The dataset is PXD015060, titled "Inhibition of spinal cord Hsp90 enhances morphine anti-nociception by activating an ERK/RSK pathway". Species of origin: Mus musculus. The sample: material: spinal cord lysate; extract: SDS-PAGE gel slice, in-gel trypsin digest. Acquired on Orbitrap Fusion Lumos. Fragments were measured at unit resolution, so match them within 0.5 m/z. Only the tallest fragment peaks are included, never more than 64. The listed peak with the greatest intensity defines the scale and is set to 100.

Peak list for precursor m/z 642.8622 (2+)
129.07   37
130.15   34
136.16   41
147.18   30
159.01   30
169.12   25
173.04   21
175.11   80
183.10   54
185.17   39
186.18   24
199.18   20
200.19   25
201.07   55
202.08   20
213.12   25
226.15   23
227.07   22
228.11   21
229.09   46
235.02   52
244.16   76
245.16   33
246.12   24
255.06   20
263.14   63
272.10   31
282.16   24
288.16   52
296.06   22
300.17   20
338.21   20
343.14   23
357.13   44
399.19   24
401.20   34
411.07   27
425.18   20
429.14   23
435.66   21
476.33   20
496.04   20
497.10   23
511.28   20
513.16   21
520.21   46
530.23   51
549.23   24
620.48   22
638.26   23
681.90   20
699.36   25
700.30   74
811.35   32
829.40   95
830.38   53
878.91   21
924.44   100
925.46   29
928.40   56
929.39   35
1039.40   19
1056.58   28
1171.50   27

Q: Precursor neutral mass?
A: The value is 1283.710 Da, the product of (m/z − 1.00728) and 2.

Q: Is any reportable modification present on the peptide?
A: Yes, this peptide has acetylation on K6.

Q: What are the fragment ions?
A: 175.11 -> y1+ | 288.16 -> y2+ | 401.20 -> y3+ | 530.23 -> y4+ | 700.30 -> y5+ | 829.40 -> y6+ | 928.40 -> y7+ | 1056.58 -> y8+ | 1171.50 -> y9+ | 229.09 -> b2+ | 357.13 -> b3+ | 513.16 -> y4-NH3+ | 201.07 -> a2+ | 830.38 -> y6+ iso1 | 929.39 -> y7+ iso1

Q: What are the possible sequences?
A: LDQVEK(ac)ELLR (0.99)

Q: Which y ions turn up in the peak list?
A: y1, y2, y3, y4, y5, y6, y7, y8 and y9.

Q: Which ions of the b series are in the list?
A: b2 and b3.